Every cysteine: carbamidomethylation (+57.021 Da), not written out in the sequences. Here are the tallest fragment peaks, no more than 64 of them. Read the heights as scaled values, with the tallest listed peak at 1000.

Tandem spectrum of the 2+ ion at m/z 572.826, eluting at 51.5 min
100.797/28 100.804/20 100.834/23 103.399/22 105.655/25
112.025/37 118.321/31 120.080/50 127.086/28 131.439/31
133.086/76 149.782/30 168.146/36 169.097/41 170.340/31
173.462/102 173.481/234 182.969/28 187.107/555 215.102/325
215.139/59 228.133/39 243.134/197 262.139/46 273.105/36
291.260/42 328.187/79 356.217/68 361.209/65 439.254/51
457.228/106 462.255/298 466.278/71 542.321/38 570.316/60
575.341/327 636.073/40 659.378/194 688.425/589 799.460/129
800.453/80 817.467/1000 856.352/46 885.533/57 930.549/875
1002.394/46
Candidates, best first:
- DVIELLTVDK (firm)
Monoisotopic mass: 1143.6387 Da | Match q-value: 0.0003 | Protein match: Acetyl-CoA/biotin carboxylase (cut6, B6K3W9) | Position in protein: 2251-2260 | Protein's organism: Schizosaccharomyces japonicus | Measured neutral mass: 1143.637 Da
Identified fragments: 262.139 (y2), 361.209 (y3), 462.255 (y4), 575.341 (y5), 688.425 (y6), 817.467 (y7), 930.549 (y8), 215.102 (b2), 328.187 (b3), 457.228 (b4), 570.316 (b5), 799.460 (y7-H2O), 187.107 (a2), 542.321 (a5), 215.139 (internal-LT), 243.134 (internal-IE), 356.217 (internal-IEL)

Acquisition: The origin of the sample is Schizosaccharomyces japonicus. Proteins were cut into peptides with trypsin. Precursors were fragmented using HCD; instrument: Orbitrap Fusion.